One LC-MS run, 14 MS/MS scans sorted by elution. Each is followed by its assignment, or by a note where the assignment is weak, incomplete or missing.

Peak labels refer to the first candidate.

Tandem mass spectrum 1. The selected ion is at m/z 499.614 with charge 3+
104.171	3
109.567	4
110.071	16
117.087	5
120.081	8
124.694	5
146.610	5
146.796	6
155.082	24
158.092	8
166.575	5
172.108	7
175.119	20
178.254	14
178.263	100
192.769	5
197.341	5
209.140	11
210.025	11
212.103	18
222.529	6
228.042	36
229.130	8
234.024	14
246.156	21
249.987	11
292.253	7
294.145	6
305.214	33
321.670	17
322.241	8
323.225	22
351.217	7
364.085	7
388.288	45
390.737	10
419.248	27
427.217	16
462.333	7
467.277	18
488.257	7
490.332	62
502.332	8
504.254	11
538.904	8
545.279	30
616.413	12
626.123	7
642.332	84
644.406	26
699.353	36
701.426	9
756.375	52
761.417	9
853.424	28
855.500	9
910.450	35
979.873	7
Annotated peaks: 175.12 y1 +R | 246.16 y2 +A | 488.26 y6 | 545.28 y7 +G | 642.33 y8 +P | 321.67 y8++ | 699.35 y9 +G | 756.38 y10 +G | 853.42 y11 +P | 427.22 y11++ | 910.45 y12 +G | 504.25 y13++ +P | 490.33 b2 +[+304.2071]-KG | 644.41 b4 +PG | 855.50 b7 +PGG | 158.09 y1-NH3 | 229.13 y2-NH3 | 390.74 b6-H2O++ | 419.25 b7-H2O++ | 462.33 a2 | 616.41 a4 | 155.08 internal GP | 212.10 internal GPG | 305.21 tag ion
ID: [+304.2071]-KGPGPGGPGGAGGAR
Estimated confidence: 65%
Lower-ranked matches: K[+304.2071]GPGPGGPGGAGGAR 35%

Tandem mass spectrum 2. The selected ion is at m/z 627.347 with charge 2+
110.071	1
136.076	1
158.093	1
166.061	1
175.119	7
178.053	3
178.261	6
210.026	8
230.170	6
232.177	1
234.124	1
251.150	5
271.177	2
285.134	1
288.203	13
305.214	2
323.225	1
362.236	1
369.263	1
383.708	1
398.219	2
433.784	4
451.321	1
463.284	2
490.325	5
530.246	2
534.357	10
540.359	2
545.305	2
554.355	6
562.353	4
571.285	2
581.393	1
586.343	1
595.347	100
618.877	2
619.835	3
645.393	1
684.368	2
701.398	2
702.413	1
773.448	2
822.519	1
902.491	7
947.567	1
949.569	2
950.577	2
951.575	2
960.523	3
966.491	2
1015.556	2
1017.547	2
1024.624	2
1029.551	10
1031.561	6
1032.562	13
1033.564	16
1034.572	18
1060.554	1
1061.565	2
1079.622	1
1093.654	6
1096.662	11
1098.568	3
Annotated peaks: 175.12 y1 +R | 288.20 y2 +L | 545.31 y5 +GAE | 362.24 b1 +[+304.2071]-G | 463.28 b2 +T | 562.35 b3 +V | 966.49 b7 | 158.09 y1-NH3 | 271.18 y2-NH3 | 645.39 b4-CH4SO | 702.41 b5-CH4SO | 773.45 b6-CH4SO | 902.49 b7-CH4SO | 1061.57 b8-H2O | 534.36 a3 | 595.35 parent-CH4SO++ | 305.21 tag ion
ID: [+304.2071]-GTVM[+15.9949]GAELR
Estimated confidence: 85%
Lower-ranked matches: none of these 15%
Peptide ends: one end was not made by the enzyme

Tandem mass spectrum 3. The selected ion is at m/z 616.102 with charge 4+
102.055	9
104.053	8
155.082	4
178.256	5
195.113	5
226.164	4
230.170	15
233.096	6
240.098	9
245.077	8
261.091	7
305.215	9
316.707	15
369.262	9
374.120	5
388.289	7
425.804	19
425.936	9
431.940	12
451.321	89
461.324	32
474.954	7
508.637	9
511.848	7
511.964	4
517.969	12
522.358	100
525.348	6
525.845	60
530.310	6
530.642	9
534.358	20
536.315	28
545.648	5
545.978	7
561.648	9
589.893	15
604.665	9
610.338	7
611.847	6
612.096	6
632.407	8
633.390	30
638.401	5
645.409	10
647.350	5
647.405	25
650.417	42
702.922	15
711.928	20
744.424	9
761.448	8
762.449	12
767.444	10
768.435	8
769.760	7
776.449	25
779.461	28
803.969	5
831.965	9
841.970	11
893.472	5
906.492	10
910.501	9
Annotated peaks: 451.32 y1 +K[+304.2071] | 226.16 y1++ | 522.36 y2 +A | 650.42 y3 +Q | 779.46 y4 +E | 910.50 y5 +M | 589.89 b5++ | 647.41 b6++ +D | 431.94 b6+++ | 711.93 b7++ +E | 474.95 b7+++ | 776.45 b8++ +E | 517.97 b8+++ | 841.97 b9++ +M | 561.65 b9+++ | 906.49 b10++ +E | 604.67 b10+++ | 647.35 b11+++ +Q | 632.41 y3-H2O | 633.39 y3-NH3 | 761.45 y4-H2O | 893.47 y5-NH3 | 638.40 b6-H2O++ | 702.92 b7-H2O++ | 767.44 b8-H2O++ | 611.85 parent-NH3++++ | 233.10 internal EM-CO | 245.08 internal DE | 261.09 internal EM | 374.12 internal DEE | 102.06 immonium E | 104.05 immonium M | 305.22 tag ion | 612.10 parent-NH3++++ isotope
ID: [+304.2071]-KLAEK[+304.2071]DEEMEQAK[+304.2071]
Estimated confidence: 85%
Lower-ranked matches: K[+304.2071]LAEK[+304.2071]DEEMEQAK[+304.2071] 5%

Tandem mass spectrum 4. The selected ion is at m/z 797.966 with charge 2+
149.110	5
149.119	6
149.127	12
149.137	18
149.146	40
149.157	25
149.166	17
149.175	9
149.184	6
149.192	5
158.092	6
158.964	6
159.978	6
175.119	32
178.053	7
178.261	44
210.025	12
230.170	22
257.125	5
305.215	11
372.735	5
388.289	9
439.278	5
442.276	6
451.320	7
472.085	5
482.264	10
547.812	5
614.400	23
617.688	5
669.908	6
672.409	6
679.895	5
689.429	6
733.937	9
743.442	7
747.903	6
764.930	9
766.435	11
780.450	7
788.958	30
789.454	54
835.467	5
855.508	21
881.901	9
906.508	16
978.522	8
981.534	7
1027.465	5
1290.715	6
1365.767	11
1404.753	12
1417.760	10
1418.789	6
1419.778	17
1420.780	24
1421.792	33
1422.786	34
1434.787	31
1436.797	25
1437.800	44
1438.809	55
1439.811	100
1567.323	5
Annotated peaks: 175.12 y1 +R | 614.40 y5 | 743.44 y6 +E | 906.51 y7 +Y | 669.91 y8++ +K[+304.2071] | 733.94 y9++ +Q | 257.13 b2 +QQ | 689.43 b3 +K[+304.2071] | 981.53 b5 +YE | 547.81 b6++ +I | 158.09 y1-NH3 | 835.47 b4-NH3 | 482.26 b5-H2O++ | 788.96 parent-H2O++ | 789.45 parent-NH3++ | 305.22 tag ion
ID: QQK[+304.2071]YEINVLR
Estimated confidence: 99%

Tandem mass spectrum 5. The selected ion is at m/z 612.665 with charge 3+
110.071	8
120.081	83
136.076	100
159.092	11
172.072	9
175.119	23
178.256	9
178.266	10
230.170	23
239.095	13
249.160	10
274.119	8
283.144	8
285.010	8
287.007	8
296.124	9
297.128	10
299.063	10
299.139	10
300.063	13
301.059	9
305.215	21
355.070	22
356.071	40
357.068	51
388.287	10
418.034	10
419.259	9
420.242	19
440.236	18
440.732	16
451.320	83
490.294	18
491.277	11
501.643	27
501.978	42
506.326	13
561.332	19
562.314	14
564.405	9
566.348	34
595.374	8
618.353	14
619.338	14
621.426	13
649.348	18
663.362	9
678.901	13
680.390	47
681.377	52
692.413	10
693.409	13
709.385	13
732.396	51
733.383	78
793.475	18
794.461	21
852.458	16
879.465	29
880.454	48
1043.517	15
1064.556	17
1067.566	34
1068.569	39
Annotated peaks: 451.32 y1 +K[+304.2071] | 566.35 y2 +D | 680.39 y3 +N | 793.48 y4 +I | 420.24 b1 +[+304.2071]-N[+0.9840] | 491.28 b2 +A | 562.31 b3 +A | 619.34 b4 +G | 733.38 b5 +N | 880.45 b6 +F | 1043.52 b7 +Y | 663.36 y3-NH3 | 852.46 a6 | 120.08 immonium F | 136.08 immonium Y | 305.22 tag ion
ID: [+304.2071]-N[+0.9840]AAGNFYINDK[+304.2071]
Estimated confidence: 45%
Lower-ranked matches: [+304.2071]-NAAGN[+0.9840]FYINDK[+304.2071] 45%

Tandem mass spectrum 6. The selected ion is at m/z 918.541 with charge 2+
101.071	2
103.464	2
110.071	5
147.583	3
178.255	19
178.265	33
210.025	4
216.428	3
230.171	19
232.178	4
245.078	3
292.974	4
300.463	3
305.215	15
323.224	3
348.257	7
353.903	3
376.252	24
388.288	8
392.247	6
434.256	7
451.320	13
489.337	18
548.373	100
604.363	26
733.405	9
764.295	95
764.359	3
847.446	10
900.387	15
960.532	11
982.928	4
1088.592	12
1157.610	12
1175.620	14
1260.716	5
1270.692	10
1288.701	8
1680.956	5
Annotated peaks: 451.32 y1 +K[+304.2071] | 548.37 y2 +P | 376.25 b1 +[+304.2071]-A | 489.34 b2 +L | 604.36 b3 +N[+0.9840] | 733.41 b4 +E | 847.45 b6 +GG | 960.53 b7 +L | 1088.59 b8 +Q | 1175.62 b9 +S | 1288.70 b10 +I | 1157.61 b9-H2O | 1270.69 b10-H2O | 348.26 a1 | 1260.72 a10 | 245.08 internal N[+0.9840]E | 101.07 immonium Q | 305.22 tag ion
ID: [+304.2071]-ALN[+0.9840]EGGLQSIPK[+304.2071]
Estimated confidence: 99%

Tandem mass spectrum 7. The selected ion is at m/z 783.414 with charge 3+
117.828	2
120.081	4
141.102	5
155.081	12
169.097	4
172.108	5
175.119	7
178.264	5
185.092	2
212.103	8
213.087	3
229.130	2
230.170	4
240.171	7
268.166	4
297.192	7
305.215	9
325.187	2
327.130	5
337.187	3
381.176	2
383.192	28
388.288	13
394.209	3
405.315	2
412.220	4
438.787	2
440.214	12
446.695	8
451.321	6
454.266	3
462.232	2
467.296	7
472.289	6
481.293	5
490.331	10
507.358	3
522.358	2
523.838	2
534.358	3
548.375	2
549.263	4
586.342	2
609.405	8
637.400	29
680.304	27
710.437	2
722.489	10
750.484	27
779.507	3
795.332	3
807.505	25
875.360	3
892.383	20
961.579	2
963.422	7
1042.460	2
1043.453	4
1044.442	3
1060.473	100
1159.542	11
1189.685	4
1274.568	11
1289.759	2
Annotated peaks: 175.12 y1 +R | 462.23 y4 +TGE | 549.26 y5 +S | 680.30 y6 +M | 795.33 y7 +D | 892.38 y8 +P | 446.70 y8++ | 963.42 y9 +A | 1060.47 y10 +P | 1159.54 y11 +V | 1274.57 y12 +D | 490.33 b2 +K[+304.2071]G | 637.40 b3 +F | 750.48 b4 +I | 807.51 b5 +G | 961.58 b7 +PG | 481.29 b7++ | 1189.69 b9 +ID | 875.36 y8-NH3 | 1042.46 y10-H2O | 1043.45 y10-NH3 | 472.29 b7-H2O++ | 586.34 b9-H2O++ | 405.32 a1 | 609.41 a3 | 722.49 a4 | 779.51 a5 | 141.10 internal PA-CO | 155.08 internal GP | 169.10 internal PA | 185.09 internal PD-CO | 212.10 internal GPG | 213.09 internal PD | 268.17 internal IGP | 325.19 internal IGPG | 381.18 internal PAPD | 383.19 internal PGID | 120.08 immonium F | 305.22 tag ion
ID: K[+304.2071]GFIGPGIDVPAPDMSTGER
Estimated confidence: 98%

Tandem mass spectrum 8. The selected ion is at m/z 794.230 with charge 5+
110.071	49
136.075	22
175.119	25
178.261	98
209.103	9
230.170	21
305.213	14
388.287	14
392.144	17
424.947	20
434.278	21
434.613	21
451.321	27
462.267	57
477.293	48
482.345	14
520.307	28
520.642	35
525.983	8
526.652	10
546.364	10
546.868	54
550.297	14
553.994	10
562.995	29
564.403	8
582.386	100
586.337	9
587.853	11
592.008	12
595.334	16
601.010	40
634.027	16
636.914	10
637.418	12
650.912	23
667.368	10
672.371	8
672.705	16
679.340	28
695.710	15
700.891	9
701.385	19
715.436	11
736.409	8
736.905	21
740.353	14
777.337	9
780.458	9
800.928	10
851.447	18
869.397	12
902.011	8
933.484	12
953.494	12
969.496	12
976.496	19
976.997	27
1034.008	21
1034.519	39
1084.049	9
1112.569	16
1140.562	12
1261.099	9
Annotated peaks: 175.12 y1 +R | 462.27 y4 +SIS | 740.35 y6 +YD | 869.40 y7 +E | 700.89 y9++ +VK[+304.2071] | 736.41 y10++ +A | 800.93 y11++ +E | 851.45 y12++ +T | 976.50 y14++ +SY | 1034.01 y15++ +D | 1140.56 y17++ +NV | 482.35 b3++ +[+304.2071]-K[+304.2071]LL | 546.87 b4++ +E | 582.39 b5++ +A | 650.91 b6++ +H | 434.28 b6+++ | 715.44 b7++ +E | 477.29 b7+++ | 520.31 b8+++ +E | 563.00 b9+++ +Q | 601.01 b10+++ +N | 634.03 b11+++ +V | 672.37 b12+++ +D | 701.39 b13+++ +S | 209.10 internal AH | 110.07 immonium H | 136.08 immonium Y | 305.21 tag ion | 434.61 b6+++ isotope | 520.64 b8+++ isotope | 672.71 b12+++ isotope | 736.91 y10++ isotope | 977.00 y14++ isotope
ID: [+304.2071]-K[+304.2071]LLEAHEEQNVDSYTEAVK[+304.2071]EYDSISR with an M+1 precursor
Estimated confidence: 95%

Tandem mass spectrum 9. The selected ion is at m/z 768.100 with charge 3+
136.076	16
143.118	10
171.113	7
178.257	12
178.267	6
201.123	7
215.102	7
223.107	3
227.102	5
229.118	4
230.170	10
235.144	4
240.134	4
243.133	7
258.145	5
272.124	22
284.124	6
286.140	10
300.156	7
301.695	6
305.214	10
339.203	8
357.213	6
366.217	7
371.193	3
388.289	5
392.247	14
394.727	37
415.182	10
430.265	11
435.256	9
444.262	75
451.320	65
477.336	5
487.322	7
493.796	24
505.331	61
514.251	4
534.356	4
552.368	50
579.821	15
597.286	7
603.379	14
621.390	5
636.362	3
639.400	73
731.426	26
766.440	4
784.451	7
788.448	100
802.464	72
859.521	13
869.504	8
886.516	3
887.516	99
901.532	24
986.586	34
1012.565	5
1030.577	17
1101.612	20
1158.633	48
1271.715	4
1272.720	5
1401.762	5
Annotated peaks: 451.32 y1 +K[+304.2071] | 552.37 y2 +T | 639.40 y3 +S | 802.46 y4 +Y | 901.53 y5 +V | 1030.58 y6 +E | 392.25 b1 +[+304.2071]-S | 505.33 b2 +L | 731.43 b4 +PE | 788.45 b5 +G | 887.52 b6 +V | 986.59 b7 +V | 1101.61 b8 +D | 1158.63 b9 +G | 1271.72 b10 +I | 534.36 y2-H2O | 621.39 y3-H2O | 784.45 y4-H2O | 1012.57 y6-H2O | 487.32 b2-H2O | 869.50 b6-H2O | 477.34 a2 | 859.52 a6 | 143.12 internal GI-CO | 171.11 internal GI | 201.12 internal EV-CO | 215.10 internal VD | 227.10 internal PE | 229.12 internal EV | 243.13 internal IE | 272.12 internal VDG | 284.12 internal PEG | 286.14 internal EGV | 300.16 internal GIE | 371.19 internal GVVD | 415.18 internal DGIE | 597.29 internal PEGVVD | 136.08 immonium Y | 305.21 tag ion | 1272.72 b10 isotope
ID: [+304.2071]-SLPEGVVDGIEVYSTK[+304.2071] with an M+1 precursor
Estimated confidence: 99%

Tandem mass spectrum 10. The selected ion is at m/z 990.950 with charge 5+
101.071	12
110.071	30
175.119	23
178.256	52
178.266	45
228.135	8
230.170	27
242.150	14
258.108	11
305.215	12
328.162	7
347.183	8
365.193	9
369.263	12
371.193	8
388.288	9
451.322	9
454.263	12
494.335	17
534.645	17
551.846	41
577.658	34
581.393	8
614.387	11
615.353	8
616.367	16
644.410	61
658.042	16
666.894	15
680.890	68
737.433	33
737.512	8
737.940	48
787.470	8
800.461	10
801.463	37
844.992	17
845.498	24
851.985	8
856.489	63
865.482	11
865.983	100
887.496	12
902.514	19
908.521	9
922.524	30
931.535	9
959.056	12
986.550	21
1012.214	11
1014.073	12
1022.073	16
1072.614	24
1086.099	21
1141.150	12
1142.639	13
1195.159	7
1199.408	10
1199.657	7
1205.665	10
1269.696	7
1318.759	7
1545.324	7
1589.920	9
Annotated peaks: 175.12 y1 +R | 644.41 y6 | 856.49 y8 +PD | 737.94 y11++ +VSK[+304.2071] | 1589.92 y12 +D | 844.99 y13++ +V | 902.51 y14++ +D | 959.06 y15++ +I | 1072.61 y17++ +VQ | 1141.15 y18++ +H | 1269.70 y20++ +EQ | 737.51 b1 +[+304.2071]-K[+304.2071] | 369.26 b1++ | 494.34 b3++ +LH | 551.85 b4++ +D | 616.37 b5++ +E | 680.89 b6++ +E | 454.26 b6+++ | 737.43 b7++ +I | 801.46 b8++ +Q | 534.65 b8+++ | 865.98 b9++ +E | 577.66 b9+++ | 922.52 b10++ +L | 615.35 b10+++ | 986.55 b11++ +Q | 658.04 b11+++ | 1022.07 b12++ +A | 1086.10 b13++ +Q | 1142.64 b14++ +I | 1014.07 y16-H2O++ | 1545.32 y25-NH3++ | 228.14 internal VQ | 242.15 internal IQ | 258.11 internal QE | 328.16 internal QAQ | 365.19 internal QHV | 371.19 internal EIQ | 101.07 immonium Q | 110.07 immonium H | 305.22 tag ion | 845.50 y13++ isotope
ID: [+304.2071]-K[+304.2071]LHDEEIQELQAQIQEQHVQIDVDVSK[+304.2071]PDLTAALR with an M+1 precursor
Estimated confidence: 90%

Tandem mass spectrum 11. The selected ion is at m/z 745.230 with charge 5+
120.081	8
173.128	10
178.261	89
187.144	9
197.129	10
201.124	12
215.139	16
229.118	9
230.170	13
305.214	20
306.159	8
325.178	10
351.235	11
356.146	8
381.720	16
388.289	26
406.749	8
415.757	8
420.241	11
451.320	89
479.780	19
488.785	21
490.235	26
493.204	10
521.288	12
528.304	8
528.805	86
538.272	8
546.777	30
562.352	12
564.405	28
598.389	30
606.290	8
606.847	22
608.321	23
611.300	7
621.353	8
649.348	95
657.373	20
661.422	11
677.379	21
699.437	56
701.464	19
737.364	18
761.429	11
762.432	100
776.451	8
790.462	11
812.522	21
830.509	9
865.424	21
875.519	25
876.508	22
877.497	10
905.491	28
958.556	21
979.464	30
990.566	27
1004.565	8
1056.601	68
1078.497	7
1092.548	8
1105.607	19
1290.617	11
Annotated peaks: 451.32 y1 +K[+304.2071] | 564.41 y2 +I | 701.46 y3 +H | 351.24 y3++ | 830.51 y4 +E | 415.76 y4++ | 1056.60 y6 +PE | 528.81 y6++ | 606.85 y8++ +GV | 657.37 y9++ +T | 420.24 b1 +[+304.2071]-D | 521.29 b2 +T | 649.35 b3 +Q | 762.43 b4 +L | 875.52 b5 +I | 876.51 b10++ | 990.57 b12++ +LD | 406.75 y4-H2O++ | 958.56 b6-H2O | 621.35 a3 | 173.13 internal TV-CO | 187.14 internal IT-CO | 197.13 internal VP | 201.12 internal TV | 215.14 internal IT | 229.12 internal LD | 356.15 internal PEE | 493.20 internal PEEH | 562.35 internal EK[+304.2071] | 606.29 internal PEEHI | 661.42 internal K[+304.2071]LD | 677.38 internal DEK[+304.2071] | 776.45 internal VDEK[+304.2071] | 790.46 internal DEK[+304.2071]L | 305.21 tag ion
ID: [+304.2071]-DTQLITVDEK[+304.2071]LDITTLTGVPEEHIK[+304.2071] with an M+1 precursor
Estimated confidence: 99%

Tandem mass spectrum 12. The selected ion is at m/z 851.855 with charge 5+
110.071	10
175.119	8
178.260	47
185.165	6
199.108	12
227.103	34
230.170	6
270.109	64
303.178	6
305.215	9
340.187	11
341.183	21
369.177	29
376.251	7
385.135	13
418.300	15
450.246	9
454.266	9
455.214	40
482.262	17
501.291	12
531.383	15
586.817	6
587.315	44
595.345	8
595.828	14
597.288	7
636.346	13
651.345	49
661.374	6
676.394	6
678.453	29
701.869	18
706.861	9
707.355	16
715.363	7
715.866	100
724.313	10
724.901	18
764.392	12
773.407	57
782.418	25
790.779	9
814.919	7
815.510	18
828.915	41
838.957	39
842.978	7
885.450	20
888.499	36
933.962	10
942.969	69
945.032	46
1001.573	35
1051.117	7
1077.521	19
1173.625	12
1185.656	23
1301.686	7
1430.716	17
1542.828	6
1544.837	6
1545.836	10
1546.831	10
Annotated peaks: 175.12 y1 +R | 303.18 y2 +Q | 450.25 y3 +F | 636.35 y5 +SV | 773.41 y6 +H | 724.90 y9++ +QK[+304.2071]D | 782.42 y10++ +D | 838.96 y11++ +L | 888.50 y12++ +V | 945.03 y13++ +I | 1051.12 y15++ +VI | 1185.66 y18++ +PGD | 790.78 y18+++ | 418.30 b1 +[+304.2071]-I | 531.38 b2 +L | 678.45 b3 +F | 815.51 b4 +H | 1001.57 b6 +GE | 501.29 b6++ | 1173.63 b8 +GD | 587.32 b8++ | 1301.69 b9 +Q | 651.35 b9++ | 1430.72 b10 +E | 715.87 b10++ | 764.39 b11++ +P | 828.92 b12++ +E | 885.45 b13++ +L | 942.97 b14++ +D | 1077.52 b17++ +PGD | 706.86 b10-H2O++ | 707.36 b10-NH3++ | 933.96 b14-H2O++ | 199.11 internal EP-CO | 227.10 internal EP | 270.11 internal DPG | 340.19 internal PEL | 369.18 internal PGDV | 385.14 internal DPGD | 455.21 internal PELD | 482.26 internal PGDVI | 595.35 internal PGDVII | 676.39 internal DQK[+304.2071] | 110.07 immonium H | 305.22 tag ion
ID: [+304.2071]-ILFHGEGDQEPELDPGDVIIVLDQK[+304.2071]DHSVFQR with an M+1 precursor
Estimated confidence: 99%

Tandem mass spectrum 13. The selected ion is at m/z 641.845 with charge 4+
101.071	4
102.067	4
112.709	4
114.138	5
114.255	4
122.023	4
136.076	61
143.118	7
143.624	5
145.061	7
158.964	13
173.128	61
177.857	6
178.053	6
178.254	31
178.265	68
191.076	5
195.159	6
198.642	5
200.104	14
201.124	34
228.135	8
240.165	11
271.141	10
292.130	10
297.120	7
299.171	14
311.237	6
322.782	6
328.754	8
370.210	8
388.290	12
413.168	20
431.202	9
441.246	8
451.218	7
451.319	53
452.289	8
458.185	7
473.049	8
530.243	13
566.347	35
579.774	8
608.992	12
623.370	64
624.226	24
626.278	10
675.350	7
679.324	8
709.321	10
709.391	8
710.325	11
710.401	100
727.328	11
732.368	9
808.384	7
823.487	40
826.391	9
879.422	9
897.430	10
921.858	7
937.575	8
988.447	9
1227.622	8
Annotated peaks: 451.32 y1 +K[+304.2071] | 566.35 y2 +D | 623.37 y3 +G | 710.40 y4 +S | 823.49 y5 +L | 201.12 b2 +SI | 727.33 b7 | 826.39 b8 +V | 897.43 b9 +A | 709.32 b7-H2O | 808.38 b8-H2O | 879.42 b9-H2O | 173.13 a2 | 145.06 internal SG | 200.10 internal QA | 228.14 internal IN | 271.14 internal QAA | 292.13 internal AYG | 299.17 internal AVQ | 370.21 internal AAVQ | 413.17 internal PDEA | 101.07 immonium Q | 136.08 immonium Y
ID: SINPDEAVAYGAAVQAAILSGDK[+304.2071]
Estimated confidence: 90%

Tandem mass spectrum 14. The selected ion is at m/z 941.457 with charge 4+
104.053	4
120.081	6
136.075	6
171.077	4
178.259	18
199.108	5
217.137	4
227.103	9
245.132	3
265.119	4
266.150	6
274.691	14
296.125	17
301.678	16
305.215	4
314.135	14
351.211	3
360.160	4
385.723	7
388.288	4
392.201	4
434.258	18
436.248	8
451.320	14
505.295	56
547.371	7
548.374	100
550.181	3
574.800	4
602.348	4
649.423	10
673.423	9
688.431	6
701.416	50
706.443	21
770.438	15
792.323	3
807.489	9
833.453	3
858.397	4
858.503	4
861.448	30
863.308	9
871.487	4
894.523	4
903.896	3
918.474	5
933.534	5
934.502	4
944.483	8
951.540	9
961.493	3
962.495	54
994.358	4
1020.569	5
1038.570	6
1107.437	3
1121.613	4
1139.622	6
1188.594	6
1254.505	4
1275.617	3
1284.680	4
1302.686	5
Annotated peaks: 451.32 y1 +K[+304.2071] | 548.37 y2 +P | 274.69 y2++ | 649.42 y3 +T | 706.44 y4 +G | 807.49 y5 +T | 894.52 y6 +S | 951.54 y7 +G | 1038.57 y8 +S | 1139.62 y9 +T | 1302.69 y10 +Y | 434.26 b1 +[+304.2071]-E | 505.30 b2 +A | 602.35 b3 +P | 701.42 b4 +V | 861.45 b5 +C[+57.0215] | 962.50 b6 +T | 1188.59 b8 +PE | 1275.62 b9 +S | 688.43 y4-H2O | 933.53 y7-H2O | 1020.57 y8-H2O | 1121.61 y9-H2O | 1284.68 y10-H2O | 944.48 b6-H2O | 673.42 a4 | 833.45 a5 | 934.50 a6 | 199.11 internal TP | 217.14 internal ML-CO | 227.10 internal PE | 245.13 internal ML | 265.12 internal YT | 296.13 internal PES-H2O | 314.14 internal PES | 360.16 internal DML | 392.20 internal MLF | 104.05 immonium M | 120.08 immonium F | 136.08 immonium Y | 305.22 tag ion
ID: [+304.2071]-EAPVC[+57.0215]TPESMSSEDMLFMLYTSGSTGTPK[+304.2071] with an M+1 precursor
Estimated confidence: 99%

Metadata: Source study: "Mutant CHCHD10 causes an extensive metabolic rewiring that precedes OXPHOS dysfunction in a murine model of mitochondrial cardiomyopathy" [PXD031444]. The sample derives from Mus musculus. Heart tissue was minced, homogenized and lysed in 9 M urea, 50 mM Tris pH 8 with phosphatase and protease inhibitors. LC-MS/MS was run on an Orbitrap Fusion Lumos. Conditions of this sample: material: heart. The peptides come from proteins digested with trypsin. Data were collected with HCD fragmentation on Orbitrap Fusion Lumos.